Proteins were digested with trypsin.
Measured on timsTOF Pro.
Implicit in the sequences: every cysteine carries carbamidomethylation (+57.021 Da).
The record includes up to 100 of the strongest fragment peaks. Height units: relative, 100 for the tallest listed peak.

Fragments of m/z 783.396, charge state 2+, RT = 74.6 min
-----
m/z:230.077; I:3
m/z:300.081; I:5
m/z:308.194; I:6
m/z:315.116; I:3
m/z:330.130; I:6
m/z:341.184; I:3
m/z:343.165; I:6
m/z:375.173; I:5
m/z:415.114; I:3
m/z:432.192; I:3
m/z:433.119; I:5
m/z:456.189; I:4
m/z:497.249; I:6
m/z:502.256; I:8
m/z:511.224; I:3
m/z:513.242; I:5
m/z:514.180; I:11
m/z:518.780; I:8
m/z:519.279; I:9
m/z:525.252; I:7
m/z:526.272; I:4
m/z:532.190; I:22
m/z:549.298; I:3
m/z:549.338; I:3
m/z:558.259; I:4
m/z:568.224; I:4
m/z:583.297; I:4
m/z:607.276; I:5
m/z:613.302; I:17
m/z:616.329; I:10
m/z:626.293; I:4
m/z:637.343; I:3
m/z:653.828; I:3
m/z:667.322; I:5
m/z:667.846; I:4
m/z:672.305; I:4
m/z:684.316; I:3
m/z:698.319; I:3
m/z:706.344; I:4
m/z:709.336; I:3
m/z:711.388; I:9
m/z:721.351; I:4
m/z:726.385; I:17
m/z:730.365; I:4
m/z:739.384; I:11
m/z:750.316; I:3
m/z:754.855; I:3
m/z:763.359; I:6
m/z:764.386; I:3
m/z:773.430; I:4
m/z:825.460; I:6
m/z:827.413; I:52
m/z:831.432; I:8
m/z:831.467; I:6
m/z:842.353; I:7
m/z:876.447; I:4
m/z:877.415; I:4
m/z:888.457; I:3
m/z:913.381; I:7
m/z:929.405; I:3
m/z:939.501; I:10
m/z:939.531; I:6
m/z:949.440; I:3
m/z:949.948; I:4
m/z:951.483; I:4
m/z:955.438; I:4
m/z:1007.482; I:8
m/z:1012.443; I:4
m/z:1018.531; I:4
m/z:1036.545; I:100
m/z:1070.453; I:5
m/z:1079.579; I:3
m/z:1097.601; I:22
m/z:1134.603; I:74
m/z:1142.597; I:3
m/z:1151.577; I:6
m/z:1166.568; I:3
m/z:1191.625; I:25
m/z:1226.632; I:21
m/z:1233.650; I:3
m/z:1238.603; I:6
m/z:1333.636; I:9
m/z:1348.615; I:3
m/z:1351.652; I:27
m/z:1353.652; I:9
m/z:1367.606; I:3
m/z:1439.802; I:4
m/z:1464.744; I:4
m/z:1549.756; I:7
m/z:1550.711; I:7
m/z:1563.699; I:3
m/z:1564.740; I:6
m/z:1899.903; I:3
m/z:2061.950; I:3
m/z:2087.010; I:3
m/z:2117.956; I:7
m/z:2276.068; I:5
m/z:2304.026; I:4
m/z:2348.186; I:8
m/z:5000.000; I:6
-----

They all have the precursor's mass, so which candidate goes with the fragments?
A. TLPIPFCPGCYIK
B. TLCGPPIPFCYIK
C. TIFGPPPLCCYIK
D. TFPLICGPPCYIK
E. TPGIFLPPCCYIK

Result: B, TLCGPPIPFCYIK. Matches (b and y ions) = 3 for A, 12 for B, 3 for C, 2 for D and 2 for E.

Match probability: 99%
Peak identities: 315.116 (int. CGP) | 375.173 (b3) | 432.192 (b4) | 519.279 (y8++) | 568.224 (int. PFCY) | 583.297 (y4) | 626.293 (b6) | 711.388 (a7) | 730.365 (y5) | 739.384 (b7) | 827.413 (y6) | 1134.603 (y9) | 1191.625 (y10) | 1351.652 (y11) | 1464.744 (y12)